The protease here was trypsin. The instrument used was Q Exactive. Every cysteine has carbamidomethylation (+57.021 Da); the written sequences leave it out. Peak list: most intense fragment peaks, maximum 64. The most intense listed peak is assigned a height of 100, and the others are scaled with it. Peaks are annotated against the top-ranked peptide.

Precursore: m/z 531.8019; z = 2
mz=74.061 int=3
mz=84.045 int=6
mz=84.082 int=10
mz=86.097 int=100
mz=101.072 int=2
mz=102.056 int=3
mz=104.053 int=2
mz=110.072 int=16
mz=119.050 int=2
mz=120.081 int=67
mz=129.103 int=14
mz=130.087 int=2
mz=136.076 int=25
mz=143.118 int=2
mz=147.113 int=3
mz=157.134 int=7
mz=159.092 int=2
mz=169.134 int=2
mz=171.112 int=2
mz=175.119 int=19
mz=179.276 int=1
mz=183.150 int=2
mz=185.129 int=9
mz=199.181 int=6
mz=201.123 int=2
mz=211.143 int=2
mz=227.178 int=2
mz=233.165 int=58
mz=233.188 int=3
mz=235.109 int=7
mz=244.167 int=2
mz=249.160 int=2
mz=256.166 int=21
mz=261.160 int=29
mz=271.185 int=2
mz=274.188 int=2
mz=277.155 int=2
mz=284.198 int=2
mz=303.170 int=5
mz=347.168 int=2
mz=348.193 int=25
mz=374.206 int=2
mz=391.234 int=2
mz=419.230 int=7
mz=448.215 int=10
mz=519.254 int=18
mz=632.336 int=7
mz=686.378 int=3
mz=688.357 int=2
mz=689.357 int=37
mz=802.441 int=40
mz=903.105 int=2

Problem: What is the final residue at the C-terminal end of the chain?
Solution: It is arginine (R).

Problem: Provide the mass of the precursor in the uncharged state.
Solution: In daltons, 1061.589, from (m/z − 1.00728) × 2.

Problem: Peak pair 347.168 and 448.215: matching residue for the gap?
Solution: The spacing comes out at 101.047. That corresponds to threonine (T), residue mass 101.048.

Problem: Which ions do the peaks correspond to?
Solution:
175.119 → y1 +R
347.168 → y3 +GD
448.215 → y4 +T
519.254 → y5 +A
632.336 → y6 +L
689.357 → y7 +G
802.441 → y8 +L
261.160 → b2 +FL
233.165 → a2
143.118 → internal-LG-CO
157.134 → internal-LA-CO
171.112 → internal-LG
185.129 → internal-LA
199.181 → internal-LL-CO
227.178 → internal-LL
284.198 → internal-LLG
74.061 → immonium T
86.097 → immonium L/I
120.081 → immonium F

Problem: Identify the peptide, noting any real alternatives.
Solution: FLLGLATGDR, probability 0.99

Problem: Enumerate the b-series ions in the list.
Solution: b2.

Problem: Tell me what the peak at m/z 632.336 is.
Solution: m/z: 632.336 | Ion: y6 | Description: the last 6 residues (LATGDR), charge 1+